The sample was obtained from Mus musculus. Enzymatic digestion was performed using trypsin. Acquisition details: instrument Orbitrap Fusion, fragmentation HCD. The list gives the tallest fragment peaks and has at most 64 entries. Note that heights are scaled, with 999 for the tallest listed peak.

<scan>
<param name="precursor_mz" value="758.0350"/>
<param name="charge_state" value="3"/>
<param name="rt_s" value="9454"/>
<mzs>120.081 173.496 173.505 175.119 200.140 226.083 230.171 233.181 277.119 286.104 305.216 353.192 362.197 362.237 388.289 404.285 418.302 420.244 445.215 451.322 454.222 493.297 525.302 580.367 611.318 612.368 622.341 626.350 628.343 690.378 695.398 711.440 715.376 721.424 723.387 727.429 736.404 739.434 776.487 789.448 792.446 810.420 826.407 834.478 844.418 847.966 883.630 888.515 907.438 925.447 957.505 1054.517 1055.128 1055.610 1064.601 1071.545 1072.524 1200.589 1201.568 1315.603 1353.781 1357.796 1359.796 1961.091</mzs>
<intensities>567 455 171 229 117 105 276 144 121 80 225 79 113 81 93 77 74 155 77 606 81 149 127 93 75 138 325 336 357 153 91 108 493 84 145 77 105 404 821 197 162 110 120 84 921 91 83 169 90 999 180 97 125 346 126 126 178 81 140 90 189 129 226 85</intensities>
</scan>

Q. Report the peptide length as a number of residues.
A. Length: 17 residues.

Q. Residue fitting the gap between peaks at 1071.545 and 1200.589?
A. Difference 129.044, in line with glutamate (E) (residue mass 129.043).

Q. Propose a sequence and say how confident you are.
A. [TMTpro]-STETSDFENIESPLNER
P(correct): 99%
Not ruled out: n/a

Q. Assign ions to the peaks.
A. 925.447 b6 | 844.418 y7 | 120.081 imm F | 715.376 y6 | 628.343 y5 | 622.341 b3 | 175.119 y1 | 305.216 intact tag | 957.505 y8 | 1072.524 b7 | 493.297 b2 | 723.387 b4 | 1201.568 b8 | 1071.545 y9 | 277.119 internal FE | 826.407 y7-H2O | 810.420 b5 | 1315.603 b9 | 907.438 b6-H2O | 1200.589 y10 | 611.318 y5-NH3

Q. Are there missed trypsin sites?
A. Count: 0.